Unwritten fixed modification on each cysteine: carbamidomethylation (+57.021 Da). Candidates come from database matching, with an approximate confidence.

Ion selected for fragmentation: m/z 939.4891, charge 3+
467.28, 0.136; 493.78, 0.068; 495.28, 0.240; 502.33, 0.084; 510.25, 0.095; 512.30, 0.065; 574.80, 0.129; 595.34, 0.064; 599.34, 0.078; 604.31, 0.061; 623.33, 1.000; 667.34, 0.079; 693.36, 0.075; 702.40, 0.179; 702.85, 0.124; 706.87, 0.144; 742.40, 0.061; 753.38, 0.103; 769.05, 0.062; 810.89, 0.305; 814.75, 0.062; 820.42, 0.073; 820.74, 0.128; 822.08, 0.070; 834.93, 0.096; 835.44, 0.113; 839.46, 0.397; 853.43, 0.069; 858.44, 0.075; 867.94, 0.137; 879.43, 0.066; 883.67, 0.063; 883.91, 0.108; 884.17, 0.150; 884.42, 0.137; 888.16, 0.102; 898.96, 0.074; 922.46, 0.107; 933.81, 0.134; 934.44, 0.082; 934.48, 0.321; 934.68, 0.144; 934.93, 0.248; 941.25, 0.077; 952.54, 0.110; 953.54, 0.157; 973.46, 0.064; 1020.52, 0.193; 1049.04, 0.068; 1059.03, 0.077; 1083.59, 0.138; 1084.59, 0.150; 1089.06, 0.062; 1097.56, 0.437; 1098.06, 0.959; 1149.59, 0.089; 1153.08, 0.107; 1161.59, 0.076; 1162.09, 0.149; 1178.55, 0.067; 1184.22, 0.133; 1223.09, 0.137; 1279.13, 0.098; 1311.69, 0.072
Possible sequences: {"IMVHQPSGGIQGQATDIMIHAEEIIK": "high"}
Elemental formula: C122H202N34O38S2; Error: +3.3 ppm; Explained intensity: 33%; Cleavages seen: 12 of 25; Order taken from the database: I1-I10, G12-Q13, A21-E22, E23-I24, I25-K26
Peak identities: y4 502.33; y6 702.40; y7 839.46; y8 952.54; y9 1083.59; y11 1311.69; y12(2+) 706.87; y13(2+) 742.40; y15(2+) 834.93; y16(2+) 898.96; b10 1020.52; b11(2+) 574.80; b13(2+) 667.34; b14(2+) 702.85; b15(2+) 753.38; b16(2+) 810.89; b24(2+) 1279.13; b17-H2O(2+) 858.44; b20-H2O(2+) 1049.04; parent-NH3(3+) 933.81; int(IMIH) 495.28; y15(2+) iso1 835.44; y9 iso1 1084.59

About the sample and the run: Source organism: Adineta vaga. Recorded for this sample: material: whole animal soluble protein extract. Cleaved with trypsin. MS instrument: timsTOF Pro.